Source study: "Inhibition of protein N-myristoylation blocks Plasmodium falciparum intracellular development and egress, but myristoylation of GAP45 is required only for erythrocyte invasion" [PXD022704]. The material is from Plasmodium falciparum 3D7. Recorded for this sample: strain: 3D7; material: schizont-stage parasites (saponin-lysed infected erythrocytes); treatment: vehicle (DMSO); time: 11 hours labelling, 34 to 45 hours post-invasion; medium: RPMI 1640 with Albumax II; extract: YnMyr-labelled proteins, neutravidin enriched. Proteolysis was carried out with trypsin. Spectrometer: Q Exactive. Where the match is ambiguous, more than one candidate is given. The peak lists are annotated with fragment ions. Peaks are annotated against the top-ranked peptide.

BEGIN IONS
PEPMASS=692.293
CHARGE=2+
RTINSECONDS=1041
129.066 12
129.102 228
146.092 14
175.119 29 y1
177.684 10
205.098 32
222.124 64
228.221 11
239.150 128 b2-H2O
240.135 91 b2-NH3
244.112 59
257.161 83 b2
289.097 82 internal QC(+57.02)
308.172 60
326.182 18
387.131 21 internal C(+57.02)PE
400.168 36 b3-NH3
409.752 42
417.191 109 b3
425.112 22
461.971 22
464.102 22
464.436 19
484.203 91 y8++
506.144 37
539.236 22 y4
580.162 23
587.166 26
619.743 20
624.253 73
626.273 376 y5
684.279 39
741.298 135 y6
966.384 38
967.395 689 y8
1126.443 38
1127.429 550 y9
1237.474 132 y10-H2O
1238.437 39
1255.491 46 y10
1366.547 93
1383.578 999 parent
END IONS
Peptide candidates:
- KQC(+57.02)PEN(+0.98)SGC(+57.02)FR, probability 99%
Mods: carbamidomethylation on C3, deamidation on N6 and carbamidomethylation on C9; Explained intensity: 77%; Order not shown by the fragments: P4-E5, G8-F10